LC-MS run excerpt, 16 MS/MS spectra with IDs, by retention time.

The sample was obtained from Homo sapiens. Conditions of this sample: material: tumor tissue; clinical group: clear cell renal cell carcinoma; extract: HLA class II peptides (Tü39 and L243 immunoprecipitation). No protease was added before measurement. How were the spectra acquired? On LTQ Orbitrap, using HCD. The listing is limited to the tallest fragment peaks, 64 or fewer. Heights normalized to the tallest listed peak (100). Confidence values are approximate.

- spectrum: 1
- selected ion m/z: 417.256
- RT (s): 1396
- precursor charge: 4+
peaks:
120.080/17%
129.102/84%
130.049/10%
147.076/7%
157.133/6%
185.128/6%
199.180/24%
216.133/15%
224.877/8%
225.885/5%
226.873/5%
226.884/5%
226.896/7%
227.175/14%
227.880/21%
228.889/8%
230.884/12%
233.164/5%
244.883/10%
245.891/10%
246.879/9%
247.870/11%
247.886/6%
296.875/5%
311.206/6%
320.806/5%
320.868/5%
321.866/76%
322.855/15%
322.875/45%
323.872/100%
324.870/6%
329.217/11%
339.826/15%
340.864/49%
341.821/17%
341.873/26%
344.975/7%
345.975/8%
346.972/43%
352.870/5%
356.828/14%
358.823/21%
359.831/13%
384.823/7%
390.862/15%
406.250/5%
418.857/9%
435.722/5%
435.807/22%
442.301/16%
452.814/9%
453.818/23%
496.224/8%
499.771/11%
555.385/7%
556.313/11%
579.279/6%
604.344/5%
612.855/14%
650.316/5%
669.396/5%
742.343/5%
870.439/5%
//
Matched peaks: 147.076 (y1) | 742.343 (y7) | 870.439 (y8) | 435.722 (y8^2) | 499.771 (y9^2) | 556.313 (y10^2) | 612.855 (y11^2) | 669.396 (y12^2) | 216.133 (b2) | 329.217 (b3) | 442.301 (b4) | 555.385 (b5) | 130.049 (y1-NH3) | 604.344 (y11-NH3^2) | 311.206 (b3-H2O)
Best match: SKIIIIKKGHAKDSQ
Confidence: probable
Next best: none close
Molecular formula: C74H132N22O21; Protein: Insulin-like growth factor-binding protein 3 (IGFBP3, P17936); Neutral mass: 1664.995 Da

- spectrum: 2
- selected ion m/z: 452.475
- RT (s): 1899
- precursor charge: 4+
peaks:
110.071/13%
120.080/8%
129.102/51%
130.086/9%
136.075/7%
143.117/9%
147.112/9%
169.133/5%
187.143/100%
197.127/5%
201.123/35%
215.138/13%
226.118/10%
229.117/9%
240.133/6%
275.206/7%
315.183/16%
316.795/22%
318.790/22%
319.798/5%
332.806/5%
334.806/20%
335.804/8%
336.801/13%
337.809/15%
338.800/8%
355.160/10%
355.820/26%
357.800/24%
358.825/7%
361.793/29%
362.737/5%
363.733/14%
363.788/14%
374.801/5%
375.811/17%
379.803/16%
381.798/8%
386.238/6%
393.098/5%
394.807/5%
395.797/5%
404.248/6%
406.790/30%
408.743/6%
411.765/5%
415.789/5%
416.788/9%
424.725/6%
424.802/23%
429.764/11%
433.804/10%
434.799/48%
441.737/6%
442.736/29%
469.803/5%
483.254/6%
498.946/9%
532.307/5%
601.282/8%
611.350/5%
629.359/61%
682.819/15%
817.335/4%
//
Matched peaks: 147.112 (y1) | 275.206 (y2) | 404.248 (y3) | 532.307 (y4) | 629.359 (y5) | 315.183 (y5^2) | 682.819 (y11^2) | 215.138 (b2) | 129.102 (y1-H2O) | 130.086 (y1-NH3) | 386.238 (y3-H2O) | 611.350 (y5-H2O) | 197.127 (b2-H2O) | 187.143 (a2) | 355.160 (int. EPQ) | 483.254 (int. PQEK)
Best match: TLDIKEDM[Oxidation]SEPQEKK
Confidence: confident
Next best: none close
Molecular formula: C75H127N19O30S; Protein: SPARC-like protein 1 (SPARCL1, Q14515); Neutral mass: 1805.871 Da

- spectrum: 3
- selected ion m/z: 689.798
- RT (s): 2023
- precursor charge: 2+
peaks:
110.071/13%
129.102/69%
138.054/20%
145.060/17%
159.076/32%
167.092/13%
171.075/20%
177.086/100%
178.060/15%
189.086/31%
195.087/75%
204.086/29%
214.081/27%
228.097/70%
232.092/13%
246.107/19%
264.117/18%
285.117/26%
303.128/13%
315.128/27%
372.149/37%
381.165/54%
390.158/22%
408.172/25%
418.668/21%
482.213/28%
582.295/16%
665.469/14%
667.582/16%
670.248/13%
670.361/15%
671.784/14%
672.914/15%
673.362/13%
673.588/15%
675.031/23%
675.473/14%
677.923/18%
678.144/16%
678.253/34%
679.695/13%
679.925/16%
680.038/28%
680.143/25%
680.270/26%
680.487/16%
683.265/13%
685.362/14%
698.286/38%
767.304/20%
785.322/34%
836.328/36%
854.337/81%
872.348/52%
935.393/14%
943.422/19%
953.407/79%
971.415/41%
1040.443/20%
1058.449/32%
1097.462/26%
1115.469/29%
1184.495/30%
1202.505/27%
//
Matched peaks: 177.086 (y2) | 264.117 (y3) | 408.172 (y5) | 1184.495 (y12) | 195.087 (b2) | 381.165 (b3) | 482.213 (b4) | 698.286 (b6) | 785.322 (b7) | 872.348 (b8) | 971.415 (b9) | 1058.449 (b10) | 1115.469 (b11) | 1202.505 (b12) | 159.076 (y2-H2O) | 246.107 (y3-H2O) | 303.128 (y4-H2O) | 390.158 (y5-H2O) | 680.270 (b6-H2O) | 767.304 (b7-H2O) | 854.337 (b8-H2O) | 953.407 (b9-H2O) | 1040.443 (b10-H2O) | 1097.462 (b11-H2O) | 167.092 (a2) | 943.422 (a9) | 145.060 (int. SG) | 171.075 (int. TS-H2O) | 189.086 (int. TS) | 214.081 (int. SGS-H2O) | 232.092 (int. SGS) | 110.071 (Imm-H)
Best match: GHWTSESSVSGSTG
Confidence: confident
Next best: none close
Molecular formula: C56H83N17O24; Protein: Fibrinogen alpha chain (FGA, P02671); Neutral mass: 1377.581 Da

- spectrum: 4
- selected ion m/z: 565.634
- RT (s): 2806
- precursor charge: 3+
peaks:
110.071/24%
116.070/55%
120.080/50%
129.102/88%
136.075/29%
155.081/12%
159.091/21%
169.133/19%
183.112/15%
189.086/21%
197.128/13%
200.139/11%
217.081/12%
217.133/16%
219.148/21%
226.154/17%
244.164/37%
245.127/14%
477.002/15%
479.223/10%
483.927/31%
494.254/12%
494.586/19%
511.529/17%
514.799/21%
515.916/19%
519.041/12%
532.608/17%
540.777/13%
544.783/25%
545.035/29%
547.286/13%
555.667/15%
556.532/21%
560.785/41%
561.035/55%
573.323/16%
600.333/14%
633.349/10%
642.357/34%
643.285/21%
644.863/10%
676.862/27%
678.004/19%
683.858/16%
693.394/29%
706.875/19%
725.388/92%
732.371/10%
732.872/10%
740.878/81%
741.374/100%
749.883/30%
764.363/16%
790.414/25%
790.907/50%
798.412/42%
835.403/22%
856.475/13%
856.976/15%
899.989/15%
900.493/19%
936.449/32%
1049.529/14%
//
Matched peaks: 116.070 (y1) | 764.363 (y7) | 835.403 (y8) | 936.449 (y9) | 1049.529 (y10) | 749.883 (y14^2) | 798.412 (y15^2) | 532.608 (y15^3) | 197.128 (b2) | 790.414 (b15^2) | 740.878 (y14-H2O^2) | 741.374 (y14-NH3^2) | 169.133 (a2) | 226.154 (a3) | 547.286 (int. PGTYK) | 136.075 (Imm-Y)
Best match: VPGTYKITASARGYNP
Confidence: probable
Next best: none close
Molecular formula: C76H119N21O23; Protein: Carboxypeptidase D (CPD, O75976); Neutral mass: 1693.880 Da

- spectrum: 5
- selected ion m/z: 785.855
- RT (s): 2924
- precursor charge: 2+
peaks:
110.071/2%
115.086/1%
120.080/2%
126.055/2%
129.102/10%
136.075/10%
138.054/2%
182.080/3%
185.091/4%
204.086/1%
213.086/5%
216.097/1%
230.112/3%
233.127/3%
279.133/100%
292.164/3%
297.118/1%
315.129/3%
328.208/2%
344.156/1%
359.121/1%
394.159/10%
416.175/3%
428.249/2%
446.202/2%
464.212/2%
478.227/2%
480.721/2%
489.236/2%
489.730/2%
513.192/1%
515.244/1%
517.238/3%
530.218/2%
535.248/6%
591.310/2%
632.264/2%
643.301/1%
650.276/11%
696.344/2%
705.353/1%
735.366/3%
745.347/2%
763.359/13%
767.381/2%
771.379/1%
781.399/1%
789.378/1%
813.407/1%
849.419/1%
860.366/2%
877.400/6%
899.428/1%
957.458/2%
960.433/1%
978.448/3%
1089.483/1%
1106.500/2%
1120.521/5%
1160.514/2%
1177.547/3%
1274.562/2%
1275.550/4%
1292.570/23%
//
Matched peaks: 182.080 (y1) | 279.133 (y2) | 394.159 (y3) | 464.212 (b4) | 535.248 (b5) | 650.276 (b6) | 763.359 (b7) | 877.400 (b8) | 978.448 (b9) | 489.730 (b9^2) | 1106.500 (b10) | 1177.547 (b11) | 1292.570 (b12) | 446.202 (b4-H2O) | 517.238 (b5-H2O) | 632.264 (b6-H2O) | 745.347 (b7-H2O) | 960.433 (b9-H2O) | 480.721 (b9-H2O^2) | 1089.483 (b10-NH3) | 1160.514 (b11-NH3) | 1274.562 (b12-H2O) | 1275.550 (b12-NH3) | 735.366 (a7) | 185.091 (int. DP-CO) | 213.086 (int. DP) | 216.097 (int. NT) | 230.112 (int. TQ) | 292.164 (int. YK) | 315.129 (int. QAD) | 344.156 (int. NTQ) | 416.175 (int. TQAD) | 428.249 (int. KADI) | 478.227 (int. DYKA) | 136.075 (Imm-Y)
Best match: GDYKADINTQADPY
Confidence: confident
Next best: none close
Molecular formula: C68H99N17O26; Protein: SLAM family member 5 (CD84, Q9UIB8); Neutral mass: 1569.695 Da

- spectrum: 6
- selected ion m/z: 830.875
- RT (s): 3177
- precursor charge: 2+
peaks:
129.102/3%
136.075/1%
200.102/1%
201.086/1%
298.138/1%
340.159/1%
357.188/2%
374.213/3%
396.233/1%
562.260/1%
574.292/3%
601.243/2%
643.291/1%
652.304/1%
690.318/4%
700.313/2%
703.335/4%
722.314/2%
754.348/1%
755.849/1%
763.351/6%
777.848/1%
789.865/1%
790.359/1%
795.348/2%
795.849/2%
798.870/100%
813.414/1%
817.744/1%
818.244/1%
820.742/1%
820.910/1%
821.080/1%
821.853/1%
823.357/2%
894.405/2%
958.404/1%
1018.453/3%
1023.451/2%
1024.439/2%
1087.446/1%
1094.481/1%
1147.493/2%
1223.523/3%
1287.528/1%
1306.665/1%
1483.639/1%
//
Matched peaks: 374.213 (y3) | 574.292 (y5) | 703.335 (y6) | 1018.453 (y8) | 1147.493 (y9) | 652.304 (y10^2) | 643.291 (b5) | 958.404 (b7) | 1087.446 (b8) | 1287.528 (b10) | 722.314 (b11^2) | 200.102 (y2-H2O) | 201.086 (y2-NH3) | 357.188 (y3-NH3) | 894.405 (b7-CH4SO) | 1023.451 (b8-CH4SO) | 1094.481 (b9-CH4SO) | 1223.523 (b10-CH4SO) | 798.870 (parent-CH4SO^2)
Best match: [Gln->pyro-Glu]-QVM[Oxidation]REWEEAERQA
Confidence: confident
Next best: none close
Molecular formula: C69H105N21O25S; Protein: Amyloid-beta precursor protein (APP, P05067); Neutral mass: 1659.735 Da

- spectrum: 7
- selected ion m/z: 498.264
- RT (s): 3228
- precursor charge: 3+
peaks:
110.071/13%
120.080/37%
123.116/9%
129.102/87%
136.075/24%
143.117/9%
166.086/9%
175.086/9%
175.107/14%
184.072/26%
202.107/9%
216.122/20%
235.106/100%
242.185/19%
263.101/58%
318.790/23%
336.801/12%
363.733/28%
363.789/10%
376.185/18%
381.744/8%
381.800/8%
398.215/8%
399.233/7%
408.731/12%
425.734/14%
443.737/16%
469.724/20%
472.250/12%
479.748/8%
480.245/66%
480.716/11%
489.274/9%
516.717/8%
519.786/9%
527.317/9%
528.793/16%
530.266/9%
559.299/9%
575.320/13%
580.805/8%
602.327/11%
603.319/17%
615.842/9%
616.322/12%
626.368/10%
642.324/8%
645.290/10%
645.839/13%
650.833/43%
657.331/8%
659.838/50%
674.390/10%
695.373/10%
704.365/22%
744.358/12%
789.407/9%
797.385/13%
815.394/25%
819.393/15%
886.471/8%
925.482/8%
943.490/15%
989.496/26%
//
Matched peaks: 175.107 (y2) | 489.274 (y5) | 603.319 (y6) | 704.365 (y7) | 819.393 (y8) | 989.496 (y10) | 559.299 (y11^2) | 615.842 (y12^2) | 263.101 (b2) | 376.185 (b3) | 575.320 (b5) | 674.390 (b6) | 789.407 (b7) | 580.805 (b10^2) | 616.322 (b11^2) | 659.838 (b12^2) | 472.250 (y5-NH3) | 650.833 (b12-H2O^2) | 235.106 (a2) | 242.185 (int. LK) | 120.080 (Imm-F)
Best match: DFLKAVDTNRASVG
Confidence: confident
Next best: none close
Molecular formula: C64H105N19O22; Protein: Plexin domain-containing protein 2 (PLXDC2, Q6UX71); Neutral mass: 1491.770 Da

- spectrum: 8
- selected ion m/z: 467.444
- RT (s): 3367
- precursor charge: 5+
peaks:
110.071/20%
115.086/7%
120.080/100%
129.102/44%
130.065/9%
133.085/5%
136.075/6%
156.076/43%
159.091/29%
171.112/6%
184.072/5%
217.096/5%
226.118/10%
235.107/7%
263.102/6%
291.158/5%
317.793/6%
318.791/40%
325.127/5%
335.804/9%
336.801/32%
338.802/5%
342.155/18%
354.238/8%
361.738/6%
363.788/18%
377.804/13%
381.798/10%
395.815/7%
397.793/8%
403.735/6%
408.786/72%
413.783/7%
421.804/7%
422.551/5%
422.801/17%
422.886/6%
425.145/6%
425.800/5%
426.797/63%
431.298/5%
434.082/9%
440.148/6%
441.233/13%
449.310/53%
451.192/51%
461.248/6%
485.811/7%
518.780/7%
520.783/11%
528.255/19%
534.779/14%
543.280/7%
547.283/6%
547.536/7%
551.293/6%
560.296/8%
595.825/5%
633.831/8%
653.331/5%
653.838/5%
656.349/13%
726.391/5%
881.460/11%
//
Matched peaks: 156.076 (y1) | 342.155 (y2) | 528.255 (y4) | 656.349 (y5) | 881.460 (y7) | 422.551 (y10^3) | 263.102 (b2) | 534.779 (b9^2) | 633.831 (b11^2) | 422.886 (b11^3) | 235.107 (a2) | 726.391 (int. PQKSVW) | 110.071 (Imm-H) | 120.080 (Imm-F) | 159.091 (Imm-W)
Best match: FDGKDVLRHPTWPQKSVWH
Confidence: confident
Next best: none close
Molecular formula: C109H157N31O27; Protein: Collagen alpha-1(XVIII) chain (COL18A1, P39060); Neutral mass: 2332.184 Da

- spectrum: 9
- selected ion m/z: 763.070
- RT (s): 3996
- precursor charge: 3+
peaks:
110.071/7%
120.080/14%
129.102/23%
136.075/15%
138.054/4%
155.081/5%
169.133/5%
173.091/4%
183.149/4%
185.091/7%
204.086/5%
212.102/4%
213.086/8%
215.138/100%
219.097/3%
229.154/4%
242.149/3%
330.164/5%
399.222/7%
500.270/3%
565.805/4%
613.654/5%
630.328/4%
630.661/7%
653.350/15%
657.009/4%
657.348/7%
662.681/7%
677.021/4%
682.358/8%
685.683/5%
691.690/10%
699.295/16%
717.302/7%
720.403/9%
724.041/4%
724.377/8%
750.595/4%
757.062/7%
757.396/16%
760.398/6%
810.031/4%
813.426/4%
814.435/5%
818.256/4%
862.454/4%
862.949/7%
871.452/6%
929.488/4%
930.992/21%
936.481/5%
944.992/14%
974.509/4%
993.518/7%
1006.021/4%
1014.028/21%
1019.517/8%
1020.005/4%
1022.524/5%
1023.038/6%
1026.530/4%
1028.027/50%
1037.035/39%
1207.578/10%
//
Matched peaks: 215.138 (y2) | 399.222 (y4) | 974.509 (y8) | 565.805 (y9^2) | 630.328 (y10^2) | 657.348 (b10^2) | 814.435 (b12^2) | 871.452 (b13^2) | 944.992 (b14^2) | 993.518 (b15^2) | 1037.035 (b16^2) | 862.454 (b13-H2O^2) | 862.949 (b13-NH3^2) | 936.481 (b14-NH3^2) | 1028.027 (b16-H2O^2) | 757.062 (parent-H2O^3) | 757.396 (parent-NH3^3) | 185.091 (int. PS) | 330.164 (int. ISE) | 120.080 (Imm-F)
Best match: KWDRELISERWKNFPSPV
Confidence: confident
Next best: none close
Molecular formula: C106H159N29O28; Protein: Hemopexin (HPX, P02790); Neutral mass: 2286.188 Da

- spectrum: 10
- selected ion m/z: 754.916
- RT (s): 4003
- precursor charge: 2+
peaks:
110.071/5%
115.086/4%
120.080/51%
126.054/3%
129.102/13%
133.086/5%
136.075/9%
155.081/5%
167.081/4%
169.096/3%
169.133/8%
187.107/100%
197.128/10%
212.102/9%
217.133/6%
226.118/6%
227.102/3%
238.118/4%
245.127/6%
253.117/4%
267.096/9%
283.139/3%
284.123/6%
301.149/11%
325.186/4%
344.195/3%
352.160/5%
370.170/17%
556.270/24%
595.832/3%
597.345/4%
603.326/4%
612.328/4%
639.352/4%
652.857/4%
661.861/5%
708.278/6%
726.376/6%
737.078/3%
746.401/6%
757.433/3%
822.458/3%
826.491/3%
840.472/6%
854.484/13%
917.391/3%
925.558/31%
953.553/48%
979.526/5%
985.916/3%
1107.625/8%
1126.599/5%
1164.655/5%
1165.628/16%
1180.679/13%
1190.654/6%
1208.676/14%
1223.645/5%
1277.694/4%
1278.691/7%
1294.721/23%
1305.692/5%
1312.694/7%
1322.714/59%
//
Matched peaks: 187.107 (y2) | 301.149 (y3) | 556.270 (y6) | 1165.628 (y12) | 1312.694 (y13) | 197.128 (b2) | 344.195 (b3) | 597.345 (b5) | 840.472 (b8) | 953.553 (b9) | 1107.625 (b11) | 1208.676 (b12) | 1322.714 (b13) | 661.861 (b13^2) | 169.096 (y2-H2O) | 283.139 (y3-H2O) | 284.123 (y3-NH3) | 822.458 (b8-H2O) | 1190.654 (b12-H2O) | 595.832 (b12-H2O^2) | 1305.692 (b13-NH3) | 652.857 (b13-H2O^2) | 169.133 (a2) | 925.558 (a9) | 1180.679 (a12) | 1294.721 (a13) | 746.401 (parent-NH3^2) | 155.081 (int. PG) | 212.102 (int. NP) | 217.133 (int. PF-CO) | 245.127 (int. PF) | 370.170 (int. PGTN) | 120.080 (Imm-F)
Best match: VPFPRVGSLPGTNPA
Confidence: confident
Next best: none close
Molecular formula: C69H109N19O19; Protein: Decreased expression in renal and prostate cancer protein (DERPC, P0CG12); Neutral mass: 1507.817 Da

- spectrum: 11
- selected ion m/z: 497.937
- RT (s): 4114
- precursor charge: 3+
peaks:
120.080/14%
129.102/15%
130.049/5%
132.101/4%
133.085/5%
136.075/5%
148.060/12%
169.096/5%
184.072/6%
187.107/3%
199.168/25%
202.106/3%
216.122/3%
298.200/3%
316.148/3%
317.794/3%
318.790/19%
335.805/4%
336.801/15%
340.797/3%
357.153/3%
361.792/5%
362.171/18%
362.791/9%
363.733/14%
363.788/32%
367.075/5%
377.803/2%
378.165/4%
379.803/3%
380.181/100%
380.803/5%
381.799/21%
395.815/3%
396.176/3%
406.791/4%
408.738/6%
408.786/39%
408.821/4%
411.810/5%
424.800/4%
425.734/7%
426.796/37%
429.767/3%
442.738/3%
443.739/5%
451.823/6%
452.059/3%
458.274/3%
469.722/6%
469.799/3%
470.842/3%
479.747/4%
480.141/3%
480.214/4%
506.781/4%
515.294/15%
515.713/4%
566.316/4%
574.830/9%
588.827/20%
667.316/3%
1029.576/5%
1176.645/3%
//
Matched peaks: 148.060 (y1) | 316.148 (y3) | 458.274 (b8^2) | 1029.576 (b9) | 515.294 (b9^2) | 1176.645 (b10) | 588.827 (b10^2) | 130.049 (y1-H2O) | 169.096 (b2-NH3) | 120.080 (b3-H2O^2) | 506.781 (b9-NH3^2)
Best match: KGAFRIEINFPAE
Confidence: probable
Next best: none close
Molecular formula: C69H106N18O19; Neutral mass: 1490.789 Da

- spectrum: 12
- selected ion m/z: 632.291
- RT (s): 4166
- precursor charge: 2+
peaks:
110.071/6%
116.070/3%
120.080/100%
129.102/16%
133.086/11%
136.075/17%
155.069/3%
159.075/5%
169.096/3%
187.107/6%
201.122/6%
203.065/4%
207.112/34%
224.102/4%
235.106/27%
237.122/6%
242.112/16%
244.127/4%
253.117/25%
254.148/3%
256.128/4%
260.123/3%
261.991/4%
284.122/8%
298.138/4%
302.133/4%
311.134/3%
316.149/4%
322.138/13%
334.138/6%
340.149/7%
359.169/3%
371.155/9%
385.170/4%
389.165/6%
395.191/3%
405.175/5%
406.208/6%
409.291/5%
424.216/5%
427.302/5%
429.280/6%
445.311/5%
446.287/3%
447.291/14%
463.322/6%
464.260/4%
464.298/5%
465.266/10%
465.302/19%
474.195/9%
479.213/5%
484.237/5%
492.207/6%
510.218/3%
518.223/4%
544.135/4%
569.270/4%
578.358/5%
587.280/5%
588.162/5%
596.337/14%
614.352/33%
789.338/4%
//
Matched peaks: 253.117 (y2) | 340.149 (y3) | 159.075 (b2) | 260.123 (b3) | 510.218 (b5) | 235.106 (y2-H2O) | 322.138 (y3-H2O) | 242.112 (b3-H2O) | 405.175 (b4-H2O) | 492.207 (b5-H2O) | 284.122 (int. DSV-H2O) | 298.138 (int. SID-H2O) | 302.133 (int. DSV) | 316.149 (int. SID) | 389.165 (int. DSVS) | 479.213 (int. YSID) | 120.080 (Imm-F) | 136.075 (Imm-Y)
Best match: ASTYSIDSVSFS
Confidence: probable
Next best: none close
Molecular formula: C55H82N12O22; Protein: Lysosome-associated membrane glycoprotein 2 (LAMP2, P13473); Neutral mass: 1262.567 Da

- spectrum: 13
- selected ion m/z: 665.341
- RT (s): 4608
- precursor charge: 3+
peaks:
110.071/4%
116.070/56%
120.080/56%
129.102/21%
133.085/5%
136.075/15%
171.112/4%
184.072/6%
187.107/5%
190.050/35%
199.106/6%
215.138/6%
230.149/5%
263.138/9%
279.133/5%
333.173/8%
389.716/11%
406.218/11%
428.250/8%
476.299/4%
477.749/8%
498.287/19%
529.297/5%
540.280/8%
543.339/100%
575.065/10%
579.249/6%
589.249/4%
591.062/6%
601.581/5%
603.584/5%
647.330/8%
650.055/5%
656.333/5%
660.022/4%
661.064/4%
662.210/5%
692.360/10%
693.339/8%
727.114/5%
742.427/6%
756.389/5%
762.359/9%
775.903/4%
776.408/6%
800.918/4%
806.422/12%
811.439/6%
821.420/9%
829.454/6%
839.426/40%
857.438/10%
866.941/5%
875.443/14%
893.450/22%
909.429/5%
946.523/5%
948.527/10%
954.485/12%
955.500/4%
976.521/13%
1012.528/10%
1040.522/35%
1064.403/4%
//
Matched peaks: 116.070 (y1) | 263.138 (y2) | 756.389 (y6) | 857.438 (y7) | 954.485 (y8) | 477.749 (y8^2) | 693.339 (b5) | 806.422 (b6) | 893.450 (b7) | 1040.522 (b8) | 839.426 (y7-H2O) | 742.427 (b6-CH4SO) | 829.454 (b7-CH4SO) | 875.443 (b7-H2O) | 976.521 (b8-CH4SO) | 775.903 (b13-H2O^2) | 215.138 (a2) | 1012.528 (a8) | 171.112 (int. PT-CO) | 199.106 (int. PT) | 230.149 (int. TK) | 428.250 (int. PTTK) | 529.297 (int. PTTKT) | 540.280 (int. KTYF) | 692.360 (int. PTTKTY) | 120.080 (Imm-F) | 136.075 (Imm-Y) | 776.408 (b13-H2O^2 iso1)
Best match: LERM[Oxidation]FLSFPTTKTYFP
Confidence: confident
Next best: none close
Molecular formula: C95H140N20O25S; Neutral mass: 1993.001 Da

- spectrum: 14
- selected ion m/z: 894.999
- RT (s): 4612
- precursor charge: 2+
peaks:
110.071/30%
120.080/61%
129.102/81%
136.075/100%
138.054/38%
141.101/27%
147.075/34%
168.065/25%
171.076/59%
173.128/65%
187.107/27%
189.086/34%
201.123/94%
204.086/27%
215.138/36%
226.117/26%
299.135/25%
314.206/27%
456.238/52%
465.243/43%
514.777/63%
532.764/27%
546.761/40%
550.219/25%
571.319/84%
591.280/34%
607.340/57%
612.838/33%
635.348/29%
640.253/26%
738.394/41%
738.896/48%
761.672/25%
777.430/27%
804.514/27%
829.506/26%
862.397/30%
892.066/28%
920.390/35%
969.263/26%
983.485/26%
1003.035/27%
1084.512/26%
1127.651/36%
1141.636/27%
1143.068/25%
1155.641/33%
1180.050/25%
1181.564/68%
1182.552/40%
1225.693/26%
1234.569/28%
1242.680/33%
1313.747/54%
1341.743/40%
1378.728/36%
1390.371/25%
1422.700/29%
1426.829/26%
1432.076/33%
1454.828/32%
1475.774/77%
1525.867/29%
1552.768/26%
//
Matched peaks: 1378.728 (y13) | 1475.774 (y14) | 738.394 (y14^2) | 201.123 (b2) | 314.206 (b3) | 1155.641 (b10) | 1242.680 (b11) | 1341.743 (b12) | 1454.828 (b13) | 1525.867 (b14) | 189.086 (y2-H2O) | 612.838 (b11-H2O^2) | 173.128 (a2) | 1127.651 (a10) | 1313.747 (a12) | 1426.829 (a13) | 136.075 (Imm-Y) | 738.896 (y14^2 iso1)
Best match: SLLPPYRQSISVLAGST
Confidence: confident
Next best: none close
Molecular formula: C80H133N21O25; Protein: Transcobalamin-2 (TCN2, P20062); Neutral mass: 1787.983 Da

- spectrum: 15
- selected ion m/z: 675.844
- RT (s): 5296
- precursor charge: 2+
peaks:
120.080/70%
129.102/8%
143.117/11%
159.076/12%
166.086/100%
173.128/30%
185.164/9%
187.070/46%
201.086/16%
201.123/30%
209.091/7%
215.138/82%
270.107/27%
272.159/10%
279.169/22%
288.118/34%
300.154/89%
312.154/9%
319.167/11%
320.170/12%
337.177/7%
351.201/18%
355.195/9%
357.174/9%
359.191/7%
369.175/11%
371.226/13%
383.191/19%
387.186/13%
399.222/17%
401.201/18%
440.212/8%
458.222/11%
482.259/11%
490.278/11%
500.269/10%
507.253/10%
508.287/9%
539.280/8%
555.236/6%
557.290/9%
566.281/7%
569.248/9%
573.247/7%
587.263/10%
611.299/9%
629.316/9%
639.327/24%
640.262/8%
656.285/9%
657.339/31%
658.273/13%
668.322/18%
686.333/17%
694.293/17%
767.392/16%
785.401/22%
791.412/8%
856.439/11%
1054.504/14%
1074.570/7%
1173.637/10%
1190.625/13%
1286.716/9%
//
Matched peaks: 166.086 (y1) | 279.169 (y2) | 566.281 (y5) | 187.070 (b2) | 300.154 (b3) | 399.222 (b4) | 500.269 (b5) | 629.316 (b6) | 686.333 (b7) | 785.401 (b8) | 856.439 (b9) | 482.259 (b5-H2O) | 611.299 (b6-H2O) | 668.322 (b7-H2O) | 767.392 (b8-H2O) | 1054.504 (b11-H2O) | 159.076 (a2) | 272.159 (a3) | 371.226 (a4) | 173.128 (int. VT-CO) | 201.086 (int. AE) | 201.123 (int. VT) | 270.107 (int. TEG-H2O) | 288.118 (int. TEG) | 357.174 (int. EGVA) | 387.186 (int. VTEG) | 401.201 (int. AESL) | 120.080 (Imm-F)
Best match: GELVTEGVAESLF
Confidence: confident
Next best: none close
Molecular formula: C60H95N13O22; Protein: HLA class II histocompatibility antigen, DP alpha 1 chain (HLA-DPA1, P20036); Neutral mass: 1349.673 Da

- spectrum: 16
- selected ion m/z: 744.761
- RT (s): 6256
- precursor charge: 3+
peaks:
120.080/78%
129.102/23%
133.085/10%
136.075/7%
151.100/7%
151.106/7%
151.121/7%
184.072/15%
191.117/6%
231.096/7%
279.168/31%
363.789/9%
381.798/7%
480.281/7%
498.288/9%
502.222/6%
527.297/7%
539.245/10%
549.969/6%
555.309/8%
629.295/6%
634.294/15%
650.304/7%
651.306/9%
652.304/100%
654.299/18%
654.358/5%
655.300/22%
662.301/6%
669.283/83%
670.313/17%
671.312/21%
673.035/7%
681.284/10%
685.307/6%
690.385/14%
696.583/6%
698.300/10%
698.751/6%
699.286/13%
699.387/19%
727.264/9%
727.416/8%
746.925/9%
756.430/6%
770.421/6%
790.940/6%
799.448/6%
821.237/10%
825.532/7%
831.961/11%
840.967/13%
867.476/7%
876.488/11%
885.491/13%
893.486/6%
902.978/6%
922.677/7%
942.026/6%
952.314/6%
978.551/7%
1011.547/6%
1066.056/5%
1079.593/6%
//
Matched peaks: 279.168 (y2) | 654.358 (b6) | 699.387 (b13^2) | 799.448 (b15^2) | 885.491 (b17^2) | 942.026 (b18^2) | 498.288 (b9-H2O^2) | 690.385 (b13-H2O^2) | 746.925 (b14-H2O^2) | 790.940 (b15-NH3^2) | 840.967 (b16-H2O^2) | 876.488 (b17-H2O^2) | 120.080 (Imm-F)
Best match: KAPDKNVIFSPLSISTALAFL
Confidence: probable
Next best: none close
Molecular formula: C105H170N24O29; Protein: Alpha-1-antichymotrypsin (SERPINA3, P01011); Neutral mass: 2231.261 Da